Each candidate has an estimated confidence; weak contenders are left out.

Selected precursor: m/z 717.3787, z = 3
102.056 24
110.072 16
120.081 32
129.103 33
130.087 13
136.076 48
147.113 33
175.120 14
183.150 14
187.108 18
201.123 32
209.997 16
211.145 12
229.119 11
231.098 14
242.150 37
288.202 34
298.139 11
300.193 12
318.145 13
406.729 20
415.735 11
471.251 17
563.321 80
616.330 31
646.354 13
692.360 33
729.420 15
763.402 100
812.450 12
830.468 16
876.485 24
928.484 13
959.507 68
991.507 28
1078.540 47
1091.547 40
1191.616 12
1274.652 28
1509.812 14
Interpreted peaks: 147.113: y1 | 563.321: y5 | 692.360: y6 | 763.402: y7 | 876.485: y8 | 991.507: y9 | 1078.540: y10 | 1191.616: y11 | 616.330: b6 | 729.420: b7 | 830.468: b8 | 415.735: b8^2 | 959.507: b9 | 1274.652: b12 | 129.103: y1-H2O | 130.087: y1-NH3 | 812.450: b8-H2O | 406.729: b8-H2O^2 | 471.251: b9-H2O^2 | 187.108: int SV | 201.123: int LS | 229.119: int DI | 231.098: int TE | 298.139: int AEP | 318.145: int PYG | 102.056: Imm-E | 136.076: Imm-Y
Likeliest peptide: KSSVDVLTELSDIAEPYGVK [0.99]
Modified residues: none; Chemical formula: C95H156N22O34; Calculated monoisotopic mass: 2149.1154 Da; Precursor mass error: -0.5 ppm; Matched intensity: 75%; Cleavages seen: 11 of 19; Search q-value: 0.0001; Source protein: Inosose isomerase (iolI, P42419); Observed mass: 2149.114 Da

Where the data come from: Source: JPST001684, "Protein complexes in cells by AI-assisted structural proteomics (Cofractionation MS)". The sample was taken from Bacillus subtilis subsp. subtilis str. 168. The sample: strain: 168. Protease: trypsin. The instrument used was Q Exactive.